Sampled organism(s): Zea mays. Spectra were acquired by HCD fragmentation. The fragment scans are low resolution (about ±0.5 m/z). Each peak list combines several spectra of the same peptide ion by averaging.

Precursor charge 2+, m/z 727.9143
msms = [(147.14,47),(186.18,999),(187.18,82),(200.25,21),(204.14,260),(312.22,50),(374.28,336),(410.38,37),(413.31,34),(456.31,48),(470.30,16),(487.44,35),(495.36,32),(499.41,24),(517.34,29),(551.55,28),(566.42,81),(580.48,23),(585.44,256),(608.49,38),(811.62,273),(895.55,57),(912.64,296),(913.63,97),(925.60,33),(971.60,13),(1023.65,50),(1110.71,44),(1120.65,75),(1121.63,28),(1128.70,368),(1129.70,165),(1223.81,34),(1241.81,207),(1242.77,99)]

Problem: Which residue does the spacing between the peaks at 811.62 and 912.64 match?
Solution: The separation is 101.02, consistent with threonine (T) at residue mass 101.05.

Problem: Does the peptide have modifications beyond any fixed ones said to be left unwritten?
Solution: No, there is none to report.

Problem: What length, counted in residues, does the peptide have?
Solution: The peptide is 15 residues long.

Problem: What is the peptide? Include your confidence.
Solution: NVLSETGGIPIGIGK
Estimated probability: 99%
Competing matches: nothing close

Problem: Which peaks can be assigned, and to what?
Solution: 186.18 is a2 | 1128.70 is y12 | 374.28 is y4 | 912.64 is y10 | 811.62 is y9 | 204.14 is y2 | 1241.81 is y13 | 1129.70 is y12 isotope | 1242.77 is y13 isotope | 913.63 is y10 isotope | 566.42 is y6-H2O | 1120.65 is b12-H2O | 895.55 is y10-NH3 | 1023.65 is y11-H2O | 147.14 is y1 | 487.44 is y5 | 470.30 is y5-NH3

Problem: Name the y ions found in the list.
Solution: y1, y2, y4, y5, y9, y10, y12 and y13.

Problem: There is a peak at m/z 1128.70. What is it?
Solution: At m/z 1128.70 the ion is y12, which denotes the last 12 residues (SETGGIPIGIGK), charge 1+.